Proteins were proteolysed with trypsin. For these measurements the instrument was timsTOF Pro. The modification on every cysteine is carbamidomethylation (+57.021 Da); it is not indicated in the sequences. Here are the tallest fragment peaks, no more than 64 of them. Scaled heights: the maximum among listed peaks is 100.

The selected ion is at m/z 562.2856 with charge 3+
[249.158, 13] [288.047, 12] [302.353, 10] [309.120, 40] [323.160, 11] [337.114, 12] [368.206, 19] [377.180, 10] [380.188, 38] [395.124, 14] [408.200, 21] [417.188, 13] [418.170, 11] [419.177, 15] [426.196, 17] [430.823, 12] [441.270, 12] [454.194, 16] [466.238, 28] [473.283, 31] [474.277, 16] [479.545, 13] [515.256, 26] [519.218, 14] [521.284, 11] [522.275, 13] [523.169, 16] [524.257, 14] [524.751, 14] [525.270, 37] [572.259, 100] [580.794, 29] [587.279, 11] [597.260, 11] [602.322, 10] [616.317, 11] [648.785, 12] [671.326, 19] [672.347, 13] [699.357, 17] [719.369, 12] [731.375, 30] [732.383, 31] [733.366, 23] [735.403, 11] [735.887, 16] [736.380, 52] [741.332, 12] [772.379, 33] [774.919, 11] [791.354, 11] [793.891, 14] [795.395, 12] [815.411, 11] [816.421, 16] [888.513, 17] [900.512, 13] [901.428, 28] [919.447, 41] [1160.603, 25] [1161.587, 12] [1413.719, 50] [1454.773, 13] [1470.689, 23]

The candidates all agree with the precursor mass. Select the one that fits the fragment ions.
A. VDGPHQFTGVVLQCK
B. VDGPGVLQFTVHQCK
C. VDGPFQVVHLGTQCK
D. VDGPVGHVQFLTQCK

B fits best. Counting the matched b and y ions gives 2 for A, 11 for B, 3 for C and 5 for D.

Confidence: 99%
Peak identities:
| m/z | ion |
|---|---|
| 572.26 | y4 |
| 1413.72 | y12 |
| 919.45 | y7 |
| 525.27 | b6 |
| 772.38 | y6 |
| 580.79 | y9(2+) |
| 901.43 | y7-18 |
| 466.24 | TVHQ internal |
| 515.26 | y8-18(2+) |
| 1160.60 | y9 |
| 671.33 | y5 |
| 426.20 | b5 |
| 735.89 | y13(2+) |
| 524.26 | y8(2+) |
| 418.17 | y3-17 |
| 377.18 | QFT internal |